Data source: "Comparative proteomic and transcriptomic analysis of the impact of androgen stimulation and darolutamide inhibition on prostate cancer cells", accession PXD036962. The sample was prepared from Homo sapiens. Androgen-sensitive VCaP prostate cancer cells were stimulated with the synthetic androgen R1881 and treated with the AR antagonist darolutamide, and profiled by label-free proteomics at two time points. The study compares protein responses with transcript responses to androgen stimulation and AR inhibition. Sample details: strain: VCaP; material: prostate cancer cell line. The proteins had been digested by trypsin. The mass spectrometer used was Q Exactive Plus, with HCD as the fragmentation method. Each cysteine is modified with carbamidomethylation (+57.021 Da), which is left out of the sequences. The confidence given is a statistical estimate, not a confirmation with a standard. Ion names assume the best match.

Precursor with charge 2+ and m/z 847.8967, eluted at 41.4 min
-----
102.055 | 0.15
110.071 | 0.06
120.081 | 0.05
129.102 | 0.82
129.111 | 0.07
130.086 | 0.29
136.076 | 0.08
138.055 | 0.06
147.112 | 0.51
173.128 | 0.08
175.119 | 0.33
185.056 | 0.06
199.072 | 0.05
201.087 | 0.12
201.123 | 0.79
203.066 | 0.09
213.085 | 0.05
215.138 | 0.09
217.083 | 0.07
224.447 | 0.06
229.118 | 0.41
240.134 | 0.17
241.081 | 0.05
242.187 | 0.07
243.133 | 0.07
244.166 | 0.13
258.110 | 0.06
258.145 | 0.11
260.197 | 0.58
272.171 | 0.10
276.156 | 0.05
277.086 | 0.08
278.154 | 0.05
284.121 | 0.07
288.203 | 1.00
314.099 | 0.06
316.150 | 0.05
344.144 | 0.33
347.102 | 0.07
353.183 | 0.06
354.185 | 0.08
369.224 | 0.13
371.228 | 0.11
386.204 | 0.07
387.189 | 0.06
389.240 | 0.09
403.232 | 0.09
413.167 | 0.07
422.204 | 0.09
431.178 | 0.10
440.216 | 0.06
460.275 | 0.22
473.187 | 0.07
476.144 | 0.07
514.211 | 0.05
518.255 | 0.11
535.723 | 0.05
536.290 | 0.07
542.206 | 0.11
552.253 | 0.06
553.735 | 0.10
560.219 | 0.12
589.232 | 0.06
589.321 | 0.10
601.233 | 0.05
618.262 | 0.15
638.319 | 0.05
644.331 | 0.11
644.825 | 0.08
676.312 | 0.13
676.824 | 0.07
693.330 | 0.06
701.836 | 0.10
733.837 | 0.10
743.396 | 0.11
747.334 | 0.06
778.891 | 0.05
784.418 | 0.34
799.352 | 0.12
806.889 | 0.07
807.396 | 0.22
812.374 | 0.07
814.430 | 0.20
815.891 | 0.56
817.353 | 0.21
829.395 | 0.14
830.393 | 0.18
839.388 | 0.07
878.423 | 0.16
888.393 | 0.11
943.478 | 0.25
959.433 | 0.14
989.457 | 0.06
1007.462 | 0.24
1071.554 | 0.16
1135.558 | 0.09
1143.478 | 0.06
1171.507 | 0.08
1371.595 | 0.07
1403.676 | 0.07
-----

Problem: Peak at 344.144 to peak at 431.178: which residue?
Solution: For a gap of 87.034, the match is serine (S), with residue mass 87.032.

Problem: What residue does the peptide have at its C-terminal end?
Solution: K = lysine.

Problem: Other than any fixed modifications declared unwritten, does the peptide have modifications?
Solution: Yes, namely oxidation on M10.

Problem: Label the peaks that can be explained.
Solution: y1 147.112, y2 260.197, y3 389.240, y4 460.275, y5 589.321, y7 807.396, y8 878.423, y9 1007.462, y10 1135.558, y12^2+ 676.312, y13^2+ 733.837, b2 229.118, b3 344.144, b4 431.178, b5 560.219, b7 817.353, b8 888.393, b9 959.433, b10^2+ 553.735, b11^2+ 618.262, y1-18 129.102, y1-17 130.086, y2-18 242.187, y3-18 371.228, y7-64 743.396, y8-64 814.430, y9-64 943.478, y9-18 989.457, y13-64^2+ 701.836, b4-18 413.167, b5-18 542.206, b7-18 799.352, b11-64 1171.507, b13-64 1371.595, a2 201.123, a3 316.150, parent-64^2+ 815.891, parent-17^2+ 839.388, internal DS-18 185.056, internal SE-18 199.072, internal EA 201.087, internal DS 203.066, internal EI-28 215.138, internal SE 217.083, internal EK-18 240.134, internal EI 243.133, internal EK 258.145, internal M[Oxidation]E 277.086, internal EKE 387.189, imm. E 102.055

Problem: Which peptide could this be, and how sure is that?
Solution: DIDSEKEAAM[Oxidation]EAEIK 99%

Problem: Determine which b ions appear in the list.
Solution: b2, b3, b4, b5, b7, b8, b9, b10 and b11.